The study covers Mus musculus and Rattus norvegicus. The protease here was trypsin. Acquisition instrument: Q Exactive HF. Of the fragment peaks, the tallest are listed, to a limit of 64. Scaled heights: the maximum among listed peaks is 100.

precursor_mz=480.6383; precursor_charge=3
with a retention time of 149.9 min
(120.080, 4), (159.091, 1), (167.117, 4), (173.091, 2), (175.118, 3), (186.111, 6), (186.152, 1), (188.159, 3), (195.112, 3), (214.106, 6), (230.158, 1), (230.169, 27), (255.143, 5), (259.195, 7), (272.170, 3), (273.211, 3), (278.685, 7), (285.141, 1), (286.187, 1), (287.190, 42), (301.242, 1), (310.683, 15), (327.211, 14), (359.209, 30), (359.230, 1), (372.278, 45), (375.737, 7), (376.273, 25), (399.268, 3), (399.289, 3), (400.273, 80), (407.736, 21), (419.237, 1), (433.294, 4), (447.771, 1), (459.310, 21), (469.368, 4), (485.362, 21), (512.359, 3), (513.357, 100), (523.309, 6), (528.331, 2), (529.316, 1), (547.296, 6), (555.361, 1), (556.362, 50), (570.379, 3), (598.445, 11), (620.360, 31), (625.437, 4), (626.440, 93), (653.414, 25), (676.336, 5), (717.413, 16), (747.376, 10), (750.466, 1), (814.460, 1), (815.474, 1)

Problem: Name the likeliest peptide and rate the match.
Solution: (+229.16)-GLLLPPPM(+15.99)K(+229.16) 0.99

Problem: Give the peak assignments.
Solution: 167.117 internal PP-CO, 195.112 internal PP, 230.169 cleaved tag, 259.195 a1, 278.685 y3-CH4SO^2, 287.190 b1, 310.683 y3^2, 327.211 y4-CH4SO^2, 359.209 y4^2, 372.278 a2, 375.737 y5-CH4SO^2, 376.273 y1, 400.273 b2, 407.736 y5^2, 459.310 y2-CH4SO, 485.362 a3, 513.357 b3, 523.309 y2, 556.362 y3-CH4SO, 598.445 a4, 620.360 y3, 626.440 b4, 653.414 y4-CH4SO, 717.413 y4, 750.466 y5-CH4SO, 814.460 y5

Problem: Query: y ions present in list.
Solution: y1, y2, y3, y4 and y5.

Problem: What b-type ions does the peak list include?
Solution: b1, b2, b3 and b4.